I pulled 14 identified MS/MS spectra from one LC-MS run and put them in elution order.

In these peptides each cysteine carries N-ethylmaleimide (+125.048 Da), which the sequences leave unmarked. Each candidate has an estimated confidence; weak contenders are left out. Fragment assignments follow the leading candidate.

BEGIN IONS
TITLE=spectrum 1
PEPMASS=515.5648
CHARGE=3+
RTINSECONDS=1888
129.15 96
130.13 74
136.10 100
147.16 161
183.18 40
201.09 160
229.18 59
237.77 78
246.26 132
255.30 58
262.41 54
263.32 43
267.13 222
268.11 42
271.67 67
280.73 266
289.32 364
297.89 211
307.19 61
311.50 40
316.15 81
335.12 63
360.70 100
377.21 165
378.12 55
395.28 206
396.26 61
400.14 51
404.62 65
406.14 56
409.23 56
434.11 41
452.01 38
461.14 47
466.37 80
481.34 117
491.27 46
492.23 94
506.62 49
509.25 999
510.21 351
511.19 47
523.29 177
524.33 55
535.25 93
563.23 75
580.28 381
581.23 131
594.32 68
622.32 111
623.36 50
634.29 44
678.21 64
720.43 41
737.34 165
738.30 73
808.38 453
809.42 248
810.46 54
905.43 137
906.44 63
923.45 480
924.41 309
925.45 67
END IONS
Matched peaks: 147.16 y1, 246.26 y2, 409.23 y3, 466.37 y4, 523.29 y5, 580.28 y6, 808.38 y7, 404.62 y7^2, 923.45 y8, 267.13 b2, 395.28 b3, 509.25 b4, 622.32 b5, 737.34 b6, 129.15 y1-18, 229.18 y2-17, 905.43 y8-18, 377.21 b3-18, 491.27 b4-18, 492.23 b4-17, 594.32 a5, 136.10 Imm-Y, 396.26 b3 iso1, 510.21 b4 iso1, 524.33 y5 iso1, 581.23 y6 iso1, 623.36 b5 iso1, 738.30 b6 iso1, 809.42 y7 iso1, 906.44 y8-18 iso1, 924.41 y8 iso1
Peptide call: HEQNIDCGGGYVK (prob. 99%)
Modifications: only the fixed ones
Chemical formula: C65H97N19O23S
Backbone bonds with an ion: 11 of 12
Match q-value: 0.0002
Residues whose order the peaks leave open: H1-E2

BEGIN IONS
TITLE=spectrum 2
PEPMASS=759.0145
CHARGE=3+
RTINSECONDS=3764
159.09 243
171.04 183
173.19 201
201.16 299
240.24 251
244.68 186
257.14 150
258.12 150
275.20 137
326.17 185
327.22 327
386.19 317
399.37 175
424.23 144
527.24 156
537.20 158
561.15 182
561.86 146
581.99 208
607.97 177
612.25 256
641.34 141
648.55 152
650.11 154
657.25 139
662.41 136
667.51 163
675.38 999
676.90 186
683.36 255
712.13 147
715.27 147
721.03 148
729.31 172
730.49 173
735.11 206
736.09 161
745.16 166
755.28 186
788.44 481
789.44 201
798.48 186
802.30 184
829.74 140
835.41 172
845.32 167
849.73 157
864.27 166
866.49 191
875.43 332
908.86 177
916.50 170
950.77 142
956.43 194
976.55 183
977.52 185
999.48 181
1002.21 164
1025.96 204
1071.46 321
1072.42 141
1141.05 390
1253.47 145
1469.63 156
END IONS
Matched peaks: 275.20 y2, 675.38 y6, 788.44 y7, 875.43 y8, 976.55 y9, 612.25 b5, 683.36 b6, 798.48 b7, 956.43 b9, 1071.46 b10, 257.14 y2-18, 258.12 y2-17, 386.19 y3-18, 730.49 y13-18^2, 326.17 b2-17, 527.24 b10-18^2, 641.34 b11-18^2, 1469.63 b13-18, 159.09 Imm-W, 789.44 y7 iso1, 1072.42 b10 iso1
Peptide call: WRPGDADGTDCTSIGTIEQK (prob. 99%)
Modifications: only the fixed ones
Chemical formula: C95H147N27O36S
Backbone bonds with an ion: 10 of 19
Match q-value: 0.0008
Protein match: Death-inducer obliterator 1 (DIDO1, Q9BTC0)
Residues whose order the peaks leave open: W1-D5, G8-T9, G15-E18, Q19-K20

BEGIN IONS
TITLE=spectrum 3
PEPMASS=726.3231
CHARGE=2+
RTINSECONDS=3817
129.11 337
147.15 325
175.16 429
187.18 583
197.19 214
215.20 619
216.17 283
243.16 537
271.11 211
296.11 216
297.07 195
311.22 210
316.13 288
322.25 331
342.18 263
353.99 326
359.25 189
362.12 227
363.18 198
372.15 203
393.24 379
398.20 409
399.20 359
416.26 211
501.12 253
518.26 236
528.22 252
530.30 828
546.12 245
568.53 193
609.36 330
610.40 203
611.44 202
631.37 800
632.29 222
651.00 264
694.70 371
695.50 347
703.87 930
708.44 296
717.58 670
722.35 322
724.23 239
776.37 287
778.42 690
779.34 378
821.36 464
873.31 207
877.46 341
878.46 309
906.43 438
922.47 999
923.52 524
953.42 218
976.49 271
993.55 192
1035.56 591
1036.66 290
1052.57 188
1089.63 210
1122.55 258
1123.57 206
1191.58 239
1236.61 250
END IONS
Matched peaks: 175.16 y1, 322.25 y2, 393.24 y3, 530.30 y4, 631.37 y5, 778.42 y6, 906.43 y7, 1035.56 y8, 316.13 b2, 546.12 b4, 821.36 b6, 922.47 b7, 528.22 b4-18, 518.26 a4 or y8^2, 717.58 precursor-18^2, 632.29 y5 iso1, 779.34 y6 iso1, 923.52 b7 iso1, 1036.66 y8 iso1
Peptide call: CSTEQFTHAFR (prob. 99%)
Modifications: only the fixed ones
Chemical formula: C63H90N18O20S
Backbone bonds with an ion: 9 of 10
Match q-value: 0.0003
Residues whose order the peaks leave open: C1-S2

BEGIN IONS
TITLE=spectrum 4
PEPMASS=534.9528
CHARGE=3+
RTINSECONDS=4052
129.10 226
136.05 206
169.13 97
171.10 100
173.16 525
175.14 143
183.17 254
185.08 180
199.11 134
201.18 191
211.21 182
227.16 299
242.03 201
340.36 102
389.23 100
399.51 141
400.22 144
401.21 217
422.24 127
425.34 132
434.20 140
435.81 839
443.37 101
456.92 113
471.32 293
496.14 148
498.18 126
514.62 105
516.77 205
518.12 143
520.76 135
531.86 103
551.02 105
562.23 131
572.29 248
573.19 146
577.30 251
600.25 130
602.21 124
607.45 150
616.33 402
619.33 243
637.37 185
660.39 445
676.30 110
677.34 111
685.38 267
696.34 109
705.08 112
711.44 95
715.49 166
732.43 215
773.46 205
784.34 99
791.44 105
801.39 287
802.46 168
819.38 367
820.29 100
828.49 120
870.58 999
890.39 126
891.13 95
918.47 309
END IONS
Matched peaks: 175.14 y1, 400.22 y3, 471.32 y4, 572.29 y5, 685.38 y6, 498.18 b3, 732.43 b5, 819.38 b6, 918.47 b7, 516.77 b8^2, 801.39 b6-18, 129.10 a1, 136.05 Imm-Y, 802.46 b6-18 iso1, 820.29 b6 iso1
Peptide call: RCLYASVLTAQPR (prob. 99%)
Modifications: only the fixed ones
Chemical formula: C70H115N21O20S
Backbone bonds with an ion: 8 of 12
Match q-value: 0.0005
Residues whose order the peaks leave open: R1-L3, Y4-A5, Q11-P12

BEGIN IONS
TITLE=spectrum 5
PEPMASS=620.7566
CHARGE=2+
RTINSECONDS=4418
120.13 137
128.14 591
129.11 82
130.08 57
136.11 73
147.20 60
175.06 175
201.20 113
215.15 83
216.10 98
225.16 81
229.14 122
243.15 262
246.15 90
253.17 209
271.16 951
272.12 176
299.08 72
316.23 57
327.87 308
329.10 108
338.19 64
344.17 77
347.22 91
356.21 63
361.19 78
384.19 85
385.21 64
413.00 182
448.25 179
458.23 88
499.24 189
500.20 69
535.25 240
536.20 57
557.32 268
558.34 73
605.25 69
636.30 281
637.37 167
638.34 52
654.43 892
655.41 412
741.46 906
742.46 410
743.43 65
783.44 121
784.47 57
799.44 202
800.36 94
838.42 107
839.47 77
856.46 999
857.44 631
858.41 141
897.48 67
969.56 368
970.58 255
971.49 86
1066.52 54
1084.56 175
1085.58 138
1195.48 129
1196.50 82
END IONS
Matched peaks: 175.06 y1, 361.19 y2, 448.25 y3, 535.25 y4, 636.30 y5, 783.44 y6, 897.48 y7, 458.23 b3, 605.25 b4, 1066.52 b8, 201.20 a1, 316.23 a2, 120.13 Imm-F, 536.20 y4 iso1, 784.47 y6 iso1
Peptide call: CDNFTSSWR (prob. 90%)
Modifications: only the fixed ones
Chemical formula: C53H73N15O18S
Backbone bonds with an ion: 7 of 8
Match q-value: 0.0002
Protein match: Plectin (PLEC, Q15149)
Residues whose order the peaks leave open: C1-D2

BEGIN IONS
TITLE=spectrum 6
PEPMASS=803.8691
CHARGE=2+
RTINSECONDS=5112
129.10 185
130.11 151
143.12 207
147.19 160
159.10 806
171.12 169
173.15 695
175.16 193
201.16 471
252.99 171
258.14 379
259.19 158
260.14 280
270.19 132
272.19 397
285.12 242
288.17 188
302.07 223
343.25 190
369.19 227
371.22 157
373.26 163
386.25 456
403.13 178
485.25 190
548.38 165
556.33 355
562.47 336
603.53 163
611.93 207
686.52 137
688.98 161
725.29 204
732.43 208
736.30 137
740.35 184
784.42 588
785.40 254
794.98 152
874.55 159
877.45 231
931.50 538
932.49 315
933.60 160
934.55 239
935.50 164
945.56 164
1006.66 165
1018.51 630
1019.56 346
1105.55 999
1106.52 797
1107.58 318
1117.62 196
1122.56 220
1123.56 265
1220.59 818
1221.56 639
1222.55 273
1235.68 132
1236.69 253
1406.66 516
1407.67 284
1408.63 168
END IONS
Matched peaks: 175.16 y1, 272.19 y2, 386.25 y3, 485.25 y4, 556.33 y5, 784.42 y6, 931.50 y7, 1018.51 y8, 1105.55 y9, 1220.59 y10, 1406.66 y11, 201.16 b2, 1122.56 b9, 173.15 a2, 369.19 b3-18 or y3-17, 794.98 precursor-18^2, 159.10 Imm-W, 785.40 y6 iso1, 932.49 y7 iso1, 1019.56 y8 iso1, 1106.52 y9 iso1, 1407.67 y11 iso1
Peptide call: VTWDSSFCAVNPR (prob. 99%)
Modifications: only the fixed ones
Chemical formula: C71H103N19O22S
Backbone bonds with an ion: 11 of 12
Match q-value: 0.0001
Residues whose order the peaks leave open: V1-T2

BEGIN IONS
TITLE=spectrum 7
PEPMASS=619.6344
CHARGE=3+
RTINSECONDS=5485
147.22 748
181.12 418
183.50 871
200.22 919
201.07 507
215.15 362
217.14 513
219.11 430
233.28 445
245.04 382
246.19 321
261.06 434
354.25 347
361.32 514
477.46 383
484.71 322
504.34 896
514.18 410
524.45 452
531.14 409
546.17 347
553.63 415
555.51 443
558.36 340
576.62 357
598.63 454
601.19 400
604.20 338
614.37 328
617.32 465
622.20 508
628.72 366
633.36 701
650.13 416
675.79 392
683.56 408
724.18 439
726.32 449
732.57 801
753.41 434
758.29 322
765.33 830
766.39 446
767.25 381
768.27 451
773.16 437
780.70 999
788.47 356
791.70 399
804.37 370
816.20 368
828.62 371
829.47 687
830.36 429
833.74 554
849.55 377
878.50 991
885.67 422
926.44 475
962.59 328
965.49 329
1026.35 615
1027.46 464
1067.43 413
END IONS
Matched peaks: 147.22 y1, 765.33 y5, 878.50 y6, 732.57 y11^2, 829.47 y13^2, 200.22 b2, 766.39 y5 iso1
Peptide call: AKPPPPDEFLDCFQK (prob. 99%)
Modifications: only the fixed ones
Chemical formula: C86H125N19O25S
Backbone bonds with an ion: 5 of 14
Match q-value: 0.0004
Protein match: Epidermal growth factor receptor kinase substrate 8 (EPS8, Q12929)
Residues whose order the peaks leave open: A1-K2, P5-F9, D11-Q14

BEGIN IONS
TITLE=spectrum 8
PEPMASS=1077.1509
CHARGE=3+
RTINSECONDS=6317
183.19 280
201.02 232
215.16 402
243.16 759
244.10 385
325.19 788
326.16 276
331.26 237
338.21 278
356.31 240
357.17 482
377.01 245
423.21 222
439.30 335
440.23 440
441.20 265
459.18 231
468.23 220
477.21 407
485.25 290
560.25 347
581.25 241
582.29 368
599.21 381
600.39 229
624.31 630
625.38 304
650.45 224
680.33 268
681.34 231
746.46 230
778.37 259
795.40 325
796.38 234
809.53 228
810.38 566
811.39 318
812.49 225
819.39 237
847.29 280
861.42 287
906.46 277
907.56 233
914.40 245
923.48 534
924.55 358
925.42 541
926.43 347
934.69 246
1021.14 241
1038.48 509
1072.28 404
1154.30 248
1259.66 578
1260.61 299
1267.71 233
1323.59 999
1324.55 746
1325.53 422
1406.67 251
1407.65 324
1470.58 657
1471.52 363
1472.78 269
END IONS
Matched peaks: 477.21 y4, 624.31 y5, 810.38 y7, 925.42 y8, 1038.48 y9, 1323.59 y11, 1470.58 y12, 934.69 y15^2, 1154.30 y19^2, 1267.71 y21^2, 243.16 b2, 356.31 b3, 485.25 b4, 599.21 b5, 795.40 b7, 923.48 b8, 331.26 y3-17, 459.18 y4-18, 338.21 b3-18, 581.25 b5-18, 582.29 b5-17, 778.37 b7-17, 906.46 b8-17, 746.46 b13-18^2, 215.16 a2, 625.38 y5 iso1, 811.39 y7 iso1, 924.55 b8 iso1, 926.43 y8 iso1, 1324.55 y11 iso1, 1471.52 y12 iso1
Peptide call: ELLENPVQPINDM[Oxidation]SYFGCLDSVM[Oxidation]ENSK (prob. 99%)
Modifications: oxidation on M13 and oxidation on M23
Chemical formula: C138H213N33O50S3
Backbone bonds with an ion: 15 of 26
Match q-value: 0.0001
Residues whose order the peaks leave open: E1-L2, P9-D12, M13-Y15, G17-C18, S21-V22, E24-K27

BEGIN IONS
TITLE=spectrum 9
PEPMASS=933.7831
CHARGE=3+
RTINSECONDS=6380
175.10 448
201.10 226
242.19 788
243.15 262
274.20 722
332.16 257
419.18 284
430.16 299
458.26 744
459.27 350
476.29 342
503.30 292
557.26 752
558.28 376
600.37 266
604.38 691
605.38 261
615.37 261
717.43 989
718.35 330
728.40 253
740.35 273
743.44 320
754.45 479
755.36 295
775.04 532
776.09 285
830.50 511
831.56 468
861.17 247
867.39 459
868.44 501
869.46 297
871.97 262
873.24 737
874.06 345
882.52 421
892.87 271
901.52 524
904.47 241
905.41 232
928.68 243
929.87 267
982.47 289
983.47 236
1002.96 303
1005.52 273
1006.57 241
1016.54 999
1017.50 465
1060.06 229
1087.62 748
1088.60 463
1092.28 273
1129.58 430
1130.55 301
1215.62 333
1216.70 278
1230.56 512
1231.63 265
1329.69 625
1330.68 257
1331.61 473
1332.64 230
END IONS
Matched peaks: 175.10 y1, 274.20 y2, 476.29 y4, 604.38 y5, 717.43 y6, 830.50 y7, 901.52 y8, 1016.54 y9, 1087.62 y10, 1215.62 y11, 1329.69 y12, 242.19 b2, 743.44 b7, 615.37 b10^2, 892.87 b15^2, 605.38 y5 iso1, 718.35 y6 iso1, 1017.50 y9 iso1, 1088.60 y10 iso1, 1216.70 y11 iso1, 1330.68 y12 iso1
Peptide call: LQMEAGLCEEQLNQADALLQSDVR (prob. 99%)
Modifications: only the fixed ones
Chemical formula: C116H191N33O43S2
Backbone bonds with an ion: 14 of 23
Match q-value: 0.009
Protein match: Plectin (PLEC, Q15149)
Residues whose order the peaks leave open: L1-Q2, M3-L7, C8-E10, Q11-L12, S21-D22

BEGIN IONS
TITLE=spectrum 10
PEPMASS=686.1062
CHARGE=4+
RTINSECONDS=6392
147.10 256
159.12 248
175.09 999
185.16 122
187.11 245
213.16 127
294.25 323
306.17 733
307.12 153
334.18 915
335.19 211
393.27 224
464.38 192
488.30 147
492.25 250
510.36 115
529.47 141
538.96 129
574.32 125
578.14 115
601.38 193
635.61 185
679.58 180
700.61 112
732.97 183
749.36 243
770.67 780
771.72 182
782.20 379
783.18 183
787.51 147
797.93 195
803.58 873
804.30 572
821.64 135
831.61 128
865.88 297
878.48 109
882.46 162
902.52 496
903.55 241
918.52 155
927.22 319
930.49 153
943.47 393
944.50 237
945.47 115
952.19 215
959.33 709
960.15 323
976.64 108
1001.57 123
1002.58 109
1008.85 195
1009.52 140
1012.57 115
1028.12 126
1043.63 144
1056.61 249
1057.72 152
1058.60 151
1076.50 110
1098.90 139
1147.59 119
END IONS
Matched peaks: 147.10 y1, 294.25 y2, 393.27 y3, 882.46 y8, 1076.50 y10, 538.96 y10^2, 1147.59 y11, 574.32 y11^2, 959.33 y18^2, 1098.90 y21^2, 732.97 y21^3, 770.67 y22^3, 803.58 y23^3, 334.18 b2, 797.93 b14^2, 930.49 b17^2, 749.36 y7-18, 1001.57 y9-18, 306.17 a2, 159.12 Imm-W
Peptide call: FWVLAAHPNLNLFAAGHDGGM[Oxidation]IVFK (prob. 90%)
Modifications: oxidation on M21
Chemical formula: C130H189N33O31S
Backbone bonds with an ion: 10 of 24
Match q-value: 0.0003
Residues whose order the peaks leave open: F1-W2, A5-H7, P8-A14, G16-H17, D18-I22

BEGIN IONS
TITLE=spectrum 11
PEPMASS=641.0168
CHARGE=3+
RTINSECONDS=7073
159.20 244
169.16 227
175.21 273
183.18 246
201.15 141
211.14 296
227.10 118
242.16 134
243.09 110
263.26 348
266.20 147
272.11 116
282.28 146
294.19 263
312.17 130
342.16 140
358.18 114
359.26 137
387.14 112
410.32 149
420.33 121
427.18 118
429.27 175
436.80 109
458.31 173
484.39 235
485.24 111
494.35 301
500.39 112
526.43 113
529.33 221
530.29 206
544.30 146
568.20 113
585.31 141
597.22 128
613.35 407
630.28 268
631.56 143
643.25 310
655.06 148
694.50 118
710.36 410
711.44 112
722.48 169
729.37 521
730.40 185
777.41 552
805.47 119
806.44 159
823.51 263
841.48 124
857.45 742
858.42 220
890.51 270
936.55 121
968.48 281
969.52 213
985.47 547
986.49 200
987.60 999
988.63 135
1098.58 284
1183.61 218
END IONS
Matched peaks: 175.21 y1, 729.37 y5, 857.45 y6, 429.27 y6^2, 985.47 y7, 1098.58 y8, 655.06 y10^2, 387.14 b3, 500.39 b4, 613.35 b5, 710.36 b6, 823.51 b7, 936.55 b8, 968.48 y7-17, 805.47 b7-18, 359.26 a3, 585.31 a5, 730.40 y5 iso1, 858.42 y6 iso1, 969.52 y7-17 iso1, 986.49 y7 iso1
Peptide call: WAELLPLLQQCQVVR (prob. 99%)
Modifications: only the fixed ones
Chemical formula: C88H141N23O23S
Backbone bonds with an ion: 9 of 14
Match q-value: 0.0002
Protein match: Ribonuclease inhibitor (RNH1, P13489)
Residues whose order the peaks leave open: W1-E3, C11-V14

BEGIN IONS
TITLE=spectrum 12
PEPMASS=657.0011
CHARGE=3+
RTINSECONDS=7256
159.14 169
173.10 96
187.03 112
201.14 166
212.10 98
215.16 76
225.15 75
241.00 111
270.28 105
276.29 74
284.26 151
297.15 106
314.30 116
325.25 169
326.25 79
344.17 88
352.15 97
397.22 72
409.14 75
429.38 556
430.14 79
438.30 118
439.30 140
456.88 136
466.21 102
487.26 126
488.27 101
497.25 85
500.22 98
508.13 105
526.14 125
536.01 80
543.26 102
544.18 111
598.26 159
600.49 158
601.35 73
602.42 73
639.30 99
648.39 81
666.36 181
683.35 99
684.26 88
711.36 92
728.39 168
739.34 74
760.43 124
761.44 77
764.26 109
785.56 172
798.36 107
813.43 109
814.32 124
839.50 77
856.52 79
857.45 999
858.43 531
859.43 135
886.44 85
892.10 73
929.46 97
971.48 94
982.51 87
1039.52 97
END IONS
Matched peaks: 760.43 y6, 857.45 y7, 429.38 y7^2, 892.10 y15^2, 187.03 b2, 284.26 b3, 839.50 y7-18, 500.22 b9^2 or y4-17, 159.14 Imm-W, 761.44 y6 iso1, 858.43 y7 iso1
Peptide call: GEPGGILCFLPGWQEIK (prob. 90%)
Modifications: only the fixed ones
Chemical formula: C92H137N21O25S
Backbone bonds with an ion: 4 of 16
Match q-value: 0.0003
Residues whose order the peaks leave open: G1-E2, G4-L10, G12-K17

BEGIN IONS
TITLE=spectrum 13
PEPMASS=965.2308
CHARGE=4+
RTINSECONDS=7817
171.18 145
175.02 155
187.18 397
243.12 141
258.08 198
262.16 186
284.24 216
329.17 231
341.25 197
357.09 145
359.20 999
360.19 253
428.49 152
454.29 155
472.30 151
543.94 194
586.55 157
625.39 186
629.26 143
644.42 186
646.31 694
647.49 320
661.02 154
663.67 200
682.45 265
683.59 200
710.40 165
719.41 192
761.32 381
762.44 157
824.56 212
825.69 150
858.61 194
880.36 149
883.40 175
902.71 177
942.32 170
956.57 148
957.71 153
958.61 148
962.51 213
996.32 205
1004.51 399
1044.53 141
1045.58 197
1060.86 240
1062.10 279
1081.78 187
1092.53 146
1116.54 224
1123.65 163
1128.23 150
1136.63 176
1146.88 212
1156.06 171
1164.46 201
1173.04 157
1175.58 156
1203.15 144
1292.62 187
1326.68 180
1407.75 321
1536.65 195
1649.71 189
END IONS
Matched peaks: 262.16 y2, 359.20 y3, 472.30 y4, 682.45 y6, 1292.62 y11, 1060.86 y19^2, 1081.78 y29^3, 171.18 b2, 258.08 b3, 357.09 b4, 858.61 b9, 341.25 y3-18, 1116.54 y9-18, 360.19 y3 iso1
Peptide call: VASVASTLETTFETISTLSGVDLENGTCSHPLIPDK (prob. 90%)
Modifications: only the fixed ones
Chemical formula: C167H269N41O61S
Backbone bonds with an ion: 11 of 35
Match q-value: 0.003
Protein match: Isoleucine--tRNA ligase, mitochondrial (IARS2, Q9NSE4)
Residues whose order the peaks leave open: V1-A2, A5-T7, L8-E9, T10-T17, L18-N25, G26-H30, P31-L32, D35-K36

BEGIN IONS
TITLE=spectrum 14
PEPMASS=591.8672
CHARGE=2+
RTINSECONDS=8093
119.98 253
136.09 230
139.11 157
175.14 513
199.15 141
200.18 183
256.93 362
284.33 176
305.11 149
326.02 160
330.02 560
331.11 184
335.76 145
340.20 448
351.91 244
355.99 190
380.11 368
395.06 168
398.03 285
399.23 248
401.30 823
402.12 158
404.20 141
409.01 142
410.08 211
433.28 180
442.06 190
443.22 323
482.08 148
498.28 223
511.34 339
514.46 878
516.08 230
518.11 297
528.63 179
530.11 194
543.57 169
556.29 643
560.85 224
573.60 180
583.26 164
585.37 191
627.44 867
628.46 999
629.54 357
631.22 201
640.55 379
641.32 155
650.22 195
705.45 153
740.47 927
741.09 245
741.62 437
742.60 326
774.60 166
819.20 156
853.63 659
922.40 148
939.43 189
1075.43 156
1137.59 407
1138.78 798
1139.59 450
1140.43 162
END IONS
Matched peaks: 175.14 y1, 401.30 y3, 514.46 y4, 627.44 y5, 740.47 y6, 853.63 y7, 330.02 b2, 443.22 b3, 556.29 b4, 402.12 y3 iso1
Peptide call: CTLLLILLR (prob. 99%)
Modifications: only the fixed ones
Chemical formula: C55H99N13O13S
Backbone bonds with an ion: 6 of 8
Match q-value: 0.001
Residues whose order the peaks leave open: C1-T2

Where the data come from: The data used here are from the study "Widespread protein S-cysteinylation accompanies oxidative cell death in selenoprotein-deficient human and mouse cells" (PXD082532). Organisms in this study: Homo sapiens and Mus musculus. The study asks whether disrupting selenocysteine metabolism upstream of GPX4 drives oxidative cell death, measuring protein S-cysteinylation. PSTK-knockout human HT-1080 cells and Txnrd1-knockout mouse Pfa1 cells were treated with or without buthionine sulfoximine to deplete glutathione, in the presence of liproxstatin-1, and cysteinylated, NEM-capped and unmodified cysteines were quantified in the same run. Conditions of this sample: extract: in-gel tryptic digest. The peptides result from digestion with trypsin. MS instrument: Orbitrap Fusion Lumos | fragmentation: HCD. Fragment m/z values are accurate only to about 0.5.